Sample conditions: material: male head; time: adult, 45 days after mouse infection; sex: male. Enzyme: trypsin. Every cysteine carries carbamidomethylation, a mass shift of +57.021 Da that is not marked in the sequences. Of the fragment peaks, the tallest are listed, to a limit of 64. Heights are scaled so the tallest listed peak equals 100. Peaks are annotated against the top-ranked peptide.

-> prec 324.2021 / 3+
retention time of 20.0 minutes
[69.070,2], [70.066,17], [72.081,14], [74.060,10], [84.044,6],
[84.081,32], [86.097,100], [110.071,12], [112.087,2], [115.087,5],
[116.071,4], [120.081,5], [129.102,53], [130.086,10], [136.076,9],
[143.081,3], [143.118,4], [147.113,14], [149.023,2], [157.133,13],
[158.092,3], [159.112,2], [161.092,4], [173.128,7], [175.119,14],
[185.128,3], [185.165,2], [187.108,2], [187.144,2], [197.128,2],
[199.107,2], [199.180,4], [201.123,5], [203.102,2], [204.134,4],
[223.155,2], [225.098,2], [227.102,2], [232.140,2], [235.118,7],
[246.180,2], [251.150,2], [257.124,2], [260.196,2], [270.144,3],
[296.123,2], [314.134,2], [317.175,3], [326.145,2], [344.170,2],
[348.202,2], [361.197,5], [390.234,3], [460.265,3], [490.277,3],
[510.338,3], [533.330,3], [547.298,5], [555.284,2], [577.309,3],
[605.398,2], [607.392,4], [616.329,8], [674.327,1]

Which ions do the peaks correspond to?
{"y1 +K": 147.113, "y1 2+": 74.060, "y2 +G": 204.134, "y4 +SV": 390.234, "y6 +PE": 616.329, "y1-H2O": 129.102, "y1-NH3": 130.086, "y2-NH3": 187.108, "a2": 199.180, "int(PE-CO)": 199.107, "int(PE)": 227.102, "int(PES-H2O)": 296.123, "int(PES)": 314.134, "P immonium": 70.066, "V immonium": 72.081, "E-H2O immonium": 84.044, "K-NH3 immonium": 84.081, "L/I immonium": 86.097}

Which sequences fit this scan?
{"LLKPESVGK": "90%"}

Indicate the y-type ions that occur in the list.
y1, y2, y4 and y6.